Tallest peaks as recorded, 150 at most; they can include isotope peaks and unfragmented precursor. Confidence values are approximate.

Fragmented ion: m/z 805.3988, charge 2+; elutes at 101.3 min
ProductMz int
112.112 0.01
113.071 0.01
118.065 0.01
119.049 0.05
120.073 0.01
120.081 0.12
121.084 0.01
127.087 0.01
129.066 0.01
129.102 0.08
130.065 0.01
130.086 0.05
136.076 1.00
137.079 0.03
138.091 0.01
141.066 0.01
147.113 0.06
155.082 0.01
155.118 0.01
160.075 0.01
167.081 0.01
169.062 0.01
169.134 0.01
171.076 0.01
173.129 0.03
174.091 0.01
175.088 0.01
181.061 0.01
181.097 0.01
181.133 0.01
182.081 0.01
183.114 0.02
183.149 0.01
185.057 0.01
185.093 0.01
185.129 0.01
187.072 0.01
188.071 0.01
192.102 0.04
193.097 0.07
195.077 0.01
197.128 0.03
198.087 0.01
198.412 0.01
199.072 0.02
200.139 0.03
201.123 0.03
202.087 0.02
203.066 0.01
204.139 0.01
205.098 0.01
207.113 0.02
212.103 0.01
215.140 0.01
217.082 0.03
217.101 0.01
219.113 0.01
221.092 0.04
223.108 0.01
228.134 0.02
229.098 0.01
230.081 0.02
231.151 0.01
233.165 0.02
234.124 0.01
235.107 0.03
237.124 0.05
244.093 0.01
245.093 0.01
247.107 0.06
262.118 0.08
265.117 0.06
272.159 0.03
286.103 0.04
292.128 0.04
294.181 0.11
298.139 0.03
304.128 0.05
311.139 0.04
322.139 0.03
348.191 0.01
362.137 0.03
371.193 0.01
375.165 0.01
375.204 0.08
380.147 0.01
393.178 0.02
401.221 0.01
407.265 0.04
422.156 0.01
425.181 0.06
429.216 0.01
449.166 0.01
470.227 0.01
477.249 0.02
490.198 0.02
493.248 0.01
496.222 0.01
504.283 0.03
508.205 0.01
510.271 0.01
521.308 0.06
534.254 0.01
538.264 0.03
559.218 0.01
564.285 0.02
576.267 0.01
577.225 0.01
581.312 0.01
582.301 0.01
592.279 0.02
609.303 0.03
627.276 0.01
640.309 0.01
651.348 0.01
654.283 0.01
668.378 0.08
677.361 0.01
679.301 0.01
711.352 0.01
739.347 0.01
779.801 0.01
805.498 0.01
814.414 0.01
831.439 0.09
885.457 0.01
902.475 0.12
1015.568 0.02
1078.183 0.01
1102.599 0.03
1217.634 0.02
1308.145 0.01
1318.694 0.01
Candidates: {"AGYTDSLAYFNLFK": 0.99}
Mods: none; Molecular formula: C77H108N16O22; Theoretical neutral mass: 1608.7824 Da; Matched intensity: 80%; Bonds covered: 12 of 13; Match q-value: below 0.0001; From protein: Uncharacterized protein (BG04_4575, A0A0B6APM4); Residues: 162-175; Taxon: Priestia megaterium; Observed mass: 1608.783 Da; Stretches of unproven order: A1-G2
Peak assignments: 120.081 -> F immonium | 121.084 -> F immonium isotope | 129.066 -> b2 | 129.102 -> y1-18 | 130.086 -> y1-17 | 136.076 -> Y immonium | 137.079 -> Y immonium isotope | 147.113 -> y1 | 173.129 -> SL-28 internal | 183.114 -> SL-18 internal | 185.057 -> DS-18 internal | 185.129 -> LA internal | 193.097 -> GY-28 internal | 199.072 -> TD-18 internal | 200.139 -> NL-28 internal | 201.123 -> SL internal | 203.066 -> DS internal | 207.113 -> AY-28 internal | 217.082 -> TD internal | 221.092 -> GY internal | 228.134 -> NL internal | 234.124 -> FN-28 internal | 235.107 -> AY internal | 237.124 -> YT-28 internal | 247.107 -> YT-18 internal | 262.118 -> FN internal | 265.117 -> YT internal | 272.159 -> SLA internal | 292.128 -> b3 | 294.181 -> y2 | 304.128 -> GYT-18 internal | 311.139 -> YF internal | 322.139 -> GYT internal | 348.191 -> LAY internal | 362.137 -> YTD-18 internal | 375.165 -> b4-18 | 375.204 -> FNL internal | 380.147 -> YTD internal | 393.178 -> b4 | 407.265 -> y3 | 425.181 -> YFN internal | 490.198 -> b5-18 | 496.222 -> AYFN internal | 504.283 -> y4-17 | 508.205 -> b5 | 521.308 -> y4 | 538.264 -> YFNL internal | 577.225 -> b6-18 | 609.303 -> y10(2+) | 651.348 -> y5-17 | 668.378 -> y5 | 814.414 -> y6-17 | 831.439 -> y6 | 885.457 -> y7-17 | 902.475 -> y7 | 1015.568 -> y8 | 1102.599 -> y9 | 1217.634 -> y10

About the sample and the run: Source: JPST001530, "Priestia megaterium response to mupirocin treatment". Species sampled: Priestia megaterium NBRC 15308 = ATCC 14581. The sample: strain: NBRC 15308 (ATCC 14581). enzyme=trypsin. Instrument of acquisition: Q Exactive.